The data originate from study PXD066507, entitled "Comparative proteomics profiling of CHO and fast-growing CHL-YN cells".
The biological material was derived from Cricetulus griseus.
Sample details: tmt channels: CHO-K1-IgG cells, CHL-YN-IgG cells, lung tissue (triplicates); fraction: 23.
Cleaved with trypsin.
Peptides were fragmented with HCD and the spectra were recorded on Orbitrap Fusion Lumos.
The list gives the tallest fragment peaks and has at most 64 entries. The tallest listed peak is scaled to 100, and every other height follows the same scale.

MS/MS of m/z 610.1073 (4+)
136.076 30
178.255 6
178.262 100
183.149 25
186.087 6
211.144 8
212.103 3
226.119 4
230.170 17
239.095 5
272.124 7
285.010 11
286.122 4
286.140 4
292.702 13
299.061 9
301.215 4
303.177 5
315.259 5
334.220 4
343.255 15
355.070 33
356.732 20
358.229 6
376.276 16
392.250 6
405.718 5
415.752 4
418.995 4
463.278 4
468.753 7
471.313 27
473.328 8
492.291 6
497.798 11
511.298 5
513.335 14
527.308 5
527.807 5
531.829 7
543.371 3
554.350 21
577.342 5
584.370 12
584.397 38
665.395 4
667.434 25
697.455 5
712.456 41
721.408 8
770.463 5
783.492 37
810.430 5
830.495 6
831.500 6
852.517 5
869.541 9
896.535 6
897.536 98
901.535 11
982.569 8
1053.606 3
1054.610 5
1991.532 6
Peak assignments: 376.276 y1 +K(tmt), 513.335 y2 +H, 584.370 y3 +A, 697.455 y4 +L, 463.278 y6++ +PM, 982.569 y7 +G, 1053.606 y8 +A, 527.308 y8++, 343.255 b1 +(tmt)-I, 554.350 b3 +PN, 667.434 b4 +I, 830.495 b5 +Y, 901.535 b6 +A, 1054.610 b8-NH3, 315.259 a1, 226.119 int AGP, 272.124 int GDV, 286.122 int GPM, 286.140 int IGD, 136.076 Imm-Y, 230.170 tag ion, 527.807 y8++ isotope
Suggested sequence: (tmt)-IPNIYAIGDVVAGPMLAHK(tmt) - 0.99
Modifications: a TMT 6/10/11-plex tag on the N-terminus and a TMT 6/10/11-plex tag on K19; Chemical formula: C107[13C]8H187N25[15N]2O28S; Theoretical neutral mass: 2436.3969 Da; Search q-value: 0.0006; Neutral mass: 2436.400 Da; Order taken from the database: P2-N3, I7-V11, P14-M15